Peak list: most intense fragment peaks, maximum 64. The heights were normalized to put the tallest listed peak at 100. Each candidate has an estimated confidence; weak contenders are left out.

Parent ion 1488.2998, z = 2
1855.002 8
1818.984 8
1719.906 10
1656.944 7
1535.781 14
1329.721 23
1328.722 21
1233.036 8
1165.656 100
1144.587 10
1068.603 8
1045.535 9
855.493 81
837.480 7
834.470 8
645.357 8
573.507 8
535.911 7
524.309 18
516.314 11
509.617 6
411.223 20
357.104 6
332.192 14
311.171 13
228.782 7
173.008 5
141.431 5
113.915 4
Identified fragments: internal-PNV (311.17) | y3 (332.19) | internal-PIEA (411.22) | y5 (516.31) | internal-PIEAI (524.31) | y6 (645.36) | y8-18 (837.48) | y8 (855.49) | b9 (1045.54) | y10 (1068.60) | y11 (1165.66) | y12 (1328.72) | y12 13C (1329.72)
Call: LLASEQFQQVLNYLYPNVPIEAIGQK
ID confidence: very likely, 90%
Modifications: none
Matched intensity: 73%
Residues the ladder does not order: L1-Q9, V10-L14, N17-V18, P19-I20, A22-I23, G24-K26

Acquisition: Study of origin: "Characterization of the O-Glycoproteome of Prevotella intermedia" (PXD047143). Species: Prevotella intermedia ATCC 25611 = DSM 20706. The sample: strain: ATCC 25611. Digested with trypsin. Instrument used: Orbitrap Fusion Lumos.